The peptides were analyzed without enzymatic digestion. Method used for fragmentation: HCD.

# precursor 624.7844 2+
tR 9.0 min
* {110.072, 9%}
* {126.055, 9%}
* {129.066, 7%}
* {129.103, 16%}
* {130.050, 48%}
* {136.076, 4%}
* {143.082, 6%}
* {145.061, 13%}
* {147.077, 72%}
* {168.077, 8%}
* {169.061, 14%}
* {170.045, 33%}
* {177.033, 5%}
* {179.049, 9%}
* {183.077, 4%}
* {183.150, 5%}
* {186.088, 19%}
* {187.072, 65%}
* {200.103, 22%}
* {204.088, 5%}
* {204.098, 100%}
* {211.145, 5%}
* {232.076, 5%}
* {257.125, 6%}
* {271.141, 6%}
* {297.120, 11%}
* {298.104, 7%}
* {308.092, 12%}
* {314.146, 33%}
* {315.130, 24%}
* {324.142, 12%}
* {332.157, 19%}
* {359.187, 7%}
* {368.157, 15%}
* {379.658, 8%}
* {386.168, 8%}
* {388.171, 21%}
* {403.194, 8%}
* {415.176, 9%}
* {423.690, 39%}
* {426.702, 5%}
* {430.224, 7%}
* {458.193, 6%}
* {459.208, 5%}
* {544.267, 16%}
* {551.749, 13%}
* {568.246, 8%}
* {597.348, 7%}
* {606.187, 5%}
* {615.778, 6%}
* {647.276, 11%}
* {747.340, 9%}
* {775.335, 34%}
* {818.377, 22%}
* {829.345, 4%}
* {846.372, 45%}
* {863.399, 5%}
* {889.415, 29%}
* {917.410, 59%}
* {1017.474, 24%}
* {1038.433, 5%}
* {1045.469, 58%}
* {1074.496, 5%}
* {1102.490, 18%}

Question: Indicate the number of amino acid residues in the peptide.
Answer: 12 residues.

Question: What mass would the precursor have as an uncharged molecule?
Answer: 1247.554 Da = 2 × (m/z − 1.00728).

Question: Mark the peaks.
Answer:
147.077 → y1 +Q
204.098 → y2 +G
332.157 → y3 +Q
403.194 → y4 +A
359.187 → b3 +RAM
430.224 → b4 +A
544.267 → b5 +N
647.276 → b6 +C
324.142 → b6^2
775.335 → b7 +Q
388.171 → b7^2
846.372 → b8 +A
423.690 → b8^2
917.410 → b9 +A
459.208 → b9^2
1045.469 → b10 +Q
1102.490 → b11 +G
551.749 → b11^2
129.066 → y1-H2O
130.050 → y1-NH3
186.088 → y2-H2O
187.072 → y2-NH3
314.146 → y3-H2O
315.130 → y3-NH3
386.168 → y4-NH3
379.658 → b7-NH3^2
829.345 → b8-NH3
415.176 → b8-NH3^2
747.340 → a7
818.377 → a8
889.415 → a9
1017.474 → a10
1074.496 → a11
615.778 → precursor-H2O^2
143.082 → internal AA
200.103 → internal QA
232.076 → internal CQ
257.125 → internal AQG
271.141 → internal QAA

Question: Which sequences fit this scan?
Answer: RAMANCQAAQGQ
How sure: high
Lower-ranked matches: nothing close

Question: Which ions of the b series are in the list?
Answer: b3, b4, b5, b6, b7, b8, b9, b10 and b11.

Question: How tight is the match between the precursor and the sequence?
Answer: That is an error of +3.5 ppm, since the calculated m/z is 624.7822.

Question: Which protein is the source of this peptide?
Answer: Fructose-bisphosphate aldolase B (Aldob, Q91Y97), residues 331 to 342.